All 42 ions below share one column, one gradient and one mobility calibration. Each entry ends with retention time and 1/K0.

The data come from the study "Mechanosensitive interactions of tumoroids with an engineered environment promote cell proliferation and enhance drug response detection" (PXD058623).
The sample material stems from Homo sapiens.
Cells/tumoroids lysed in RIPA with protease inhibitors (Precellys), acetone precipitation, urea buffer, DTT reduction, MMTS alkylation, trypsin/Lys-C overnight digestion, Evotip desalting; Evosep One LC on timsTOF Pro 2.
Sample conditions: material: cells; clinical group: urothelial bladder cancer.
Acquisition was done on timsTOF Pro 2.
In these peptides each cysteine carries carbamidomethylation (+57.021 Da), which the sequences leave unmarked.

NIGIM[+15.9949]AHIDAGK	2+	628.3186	13.7	0.896
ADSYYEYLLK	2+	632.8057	30.5	0.904
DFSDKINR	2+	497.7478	8.3	0.807
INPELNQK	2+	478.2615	7.5	0.800
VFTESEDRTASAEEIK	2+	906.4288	10.7	1.077
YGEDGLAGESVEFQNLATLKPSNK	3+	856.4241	31.3	0.976
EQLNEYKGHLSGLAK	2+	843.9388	12.7	1.059
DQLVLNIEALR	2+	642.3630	35.4	0.917
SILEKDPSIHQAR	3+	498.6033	8.3	0.784
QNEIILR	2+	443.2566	15.4	0.766
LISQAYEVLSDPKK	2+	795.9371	22.8	1.050
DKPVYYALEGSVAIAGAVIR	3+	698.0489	39.3	0.981
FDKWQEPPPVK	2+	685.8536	15.2	0.955
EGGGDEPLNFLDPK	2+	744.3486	32.4	0.967
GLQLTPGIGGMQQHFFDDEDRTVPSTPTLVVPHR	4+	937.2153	33.1	1.078
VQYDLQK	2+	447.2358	9.0	0.761
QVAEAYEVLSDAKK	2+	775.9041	19.9	1.048
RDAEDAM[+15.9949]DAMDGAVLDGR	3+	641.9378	19.3	0.882
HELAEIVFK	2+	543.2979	23.4	0.857
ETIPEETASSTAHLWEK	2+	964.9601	24.0	1.137
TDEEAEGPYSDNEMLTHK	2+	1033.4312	14.8	1.117
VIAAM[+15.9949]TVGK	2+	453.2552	12.2	0.759
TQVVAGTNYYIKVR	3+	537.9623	19.7	0.827
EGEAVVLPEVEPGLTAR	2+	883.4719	31.0	1.078
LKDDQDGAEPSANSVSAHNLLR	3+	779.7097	15.4	1.010
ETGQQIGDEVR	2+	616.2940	8.6	0.902
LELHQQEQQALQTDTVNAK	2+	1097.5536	15.5	1.188
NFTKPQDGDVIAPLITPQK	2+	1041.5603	27.7	1.185
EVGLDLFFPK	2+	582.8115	39.5	0.868
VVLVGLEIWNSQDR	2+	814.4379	38.1	1.035
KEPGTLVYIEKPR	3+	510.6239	14.3	0.814
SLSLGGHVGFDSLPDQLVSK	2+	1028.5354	32.6	1.170
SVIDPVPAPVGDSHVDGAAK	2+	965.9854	20.7	1.079
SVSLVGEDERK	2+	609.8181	8.2	0.898
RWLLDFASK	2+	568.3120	31.5	0.852
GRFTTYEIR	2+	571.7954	13.3	0.866
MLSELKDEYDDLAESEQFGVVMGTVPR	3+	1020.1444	37.8	1.157
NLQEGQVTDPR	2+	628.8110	8.5	0.909
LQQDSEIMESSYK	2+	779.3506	15.8	0.984
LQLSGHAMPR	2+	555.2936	10.9	0.863
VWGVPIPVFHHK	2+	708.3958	30.1	0.965
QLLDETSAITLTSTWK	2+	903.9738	35.3	1.167